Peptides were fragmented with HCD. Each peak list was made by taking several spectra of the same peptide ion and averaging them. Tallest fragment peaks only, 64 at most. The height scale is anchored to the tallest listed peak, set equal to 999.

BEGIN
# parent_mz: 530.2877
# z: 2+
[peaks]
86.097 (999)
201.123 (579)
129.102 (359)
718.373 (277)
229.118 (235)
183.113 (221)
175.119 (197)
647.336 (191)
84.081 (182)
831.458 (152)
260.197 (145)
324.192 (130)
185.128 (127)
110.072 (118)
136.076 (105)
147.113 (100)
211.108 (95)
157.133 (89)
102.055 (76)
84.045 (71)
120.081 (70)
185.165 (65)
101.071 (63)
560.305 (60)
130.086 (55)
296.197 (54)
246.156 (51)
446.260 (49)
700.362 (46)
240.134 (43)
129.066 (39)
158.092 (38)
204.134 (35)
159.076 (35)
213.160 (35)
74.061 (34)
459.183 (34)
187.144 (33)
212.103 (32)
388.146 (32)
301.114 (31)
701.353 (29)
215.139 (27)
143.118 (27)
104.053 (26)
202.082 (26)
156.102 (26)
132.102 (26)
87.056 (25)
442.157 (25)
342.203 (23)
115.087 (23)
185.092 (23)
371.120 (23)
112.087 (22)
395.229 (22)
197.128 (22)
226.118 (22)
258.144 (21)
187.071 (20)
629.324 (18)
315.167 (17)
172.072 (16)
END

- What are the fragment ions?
  imm L/I: 86.097
a2: 201.123
y7: 718.373
b2: 229.118
y6: 647.336
imm K-NH3: 84.081
y8: 831.458
y2: 260.197
b3-H2O: 324.192
internal-IA: 185.128
b2-H2O: 211.108
internal-IA-CO: 157.133
a1: 102.055
imm E-H2O: 84.045
internal-VI-CO: 185.165
y5: 560.305
y4: 446.260
y7-H2O: 700.362
internal-EK-H2O: 240.134
internal-AS: 159.076
internal-VI: 213.160
internal-SNGE: 388.146
internal-NGE: 301.114
y7-NH3: 701.353
internal-SN: 202.082
y1: 132.102
imm N: 87.056
b3: 342.203
b4-H2O: 395.229
internal-EK: 258.144
internal-GE: 187.071
y6-H2O: 629.324
y6-H2O 2+: 315.167
internal-NG: 172.072

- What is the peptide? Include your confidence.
  1. EVIASNGEKL - high

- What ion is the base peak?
  It is imm L/I at m/z 86.097: the immonium ion of leucine or isoleucine.

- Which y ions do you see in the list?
  y1, y2, y4, y5, y6, y7 and y8.

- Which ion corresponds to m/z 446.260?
  The ion observed at m/z 446.260 is y4. It represents the last 4 residues (GEKL), charge 1+.